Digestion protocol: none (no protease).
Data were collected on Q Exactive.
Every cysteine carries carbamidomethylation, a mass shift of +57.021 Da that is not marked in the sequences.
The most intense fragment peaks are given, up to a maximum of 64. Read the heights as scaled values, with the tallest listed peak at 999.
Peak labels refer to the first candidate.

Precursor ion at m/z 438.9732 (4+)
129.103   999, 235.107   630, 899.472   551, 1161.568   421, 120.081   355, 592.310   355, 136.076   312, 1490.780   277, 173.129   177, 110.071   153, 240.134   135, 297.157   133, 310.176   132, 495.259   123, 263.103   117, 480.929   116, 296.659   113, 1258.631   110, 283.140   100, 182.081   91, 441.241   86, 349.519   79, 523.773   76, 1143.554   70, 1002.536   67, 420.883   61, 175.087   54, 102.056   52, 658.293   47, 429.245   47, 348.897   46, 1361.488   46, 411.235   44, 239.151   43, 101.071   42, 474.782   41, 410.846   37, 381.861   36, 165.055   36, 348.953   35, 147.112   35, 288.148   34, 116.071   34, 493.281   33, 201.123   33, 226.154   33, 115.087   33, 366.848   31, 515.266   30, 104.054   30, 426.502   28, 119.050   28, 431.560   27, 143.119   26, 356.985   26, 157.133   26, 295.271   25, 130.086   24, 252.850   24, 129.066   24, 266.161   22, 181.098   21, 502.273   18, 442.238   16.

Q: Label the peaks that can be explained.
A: y1 +Y at 182.081, y2 +K at 310.176, y4 +GQ at 495.259, y5 +P at 592.310, y5(2+) at 296.659, y12 at 1490.780, b2 +DF at 263.103, b7(2+) at 442.238, b8(2+) +Y at 523.773, b8(3+) at 349.519, b9 +D at 1161.568, b10 +P at 1258.631, y5-NH3(2+) at 288.148, b8-NH3(2+) at 515.266, b9-H2O at 1143.554, a2 at 235.107, internal HK at 266.161, internal PGQ at 283.140, internal PGQK at 411.235, immonium Q at 101.071, immonium H at 110.071, immonium F at 120.081, immonium Y at 136.076

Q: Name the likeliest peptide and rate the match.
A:
- DFLKNHKYDPGQKY (near certain, 99%)

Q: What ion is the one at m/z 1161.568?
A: The annotation at m/z 1161.568 is b9, which stands for the first 9 residues (DFLKNHKYD), charge 1+.

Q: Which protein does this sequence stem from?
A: Gastricsin (Pgc, Q9D7R7), residues 41 to 54.

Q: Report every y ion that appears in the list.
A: y1, y2, y4, y5 and y12.

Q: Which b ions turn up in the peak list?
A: b2, b7, b8, b9 and b10.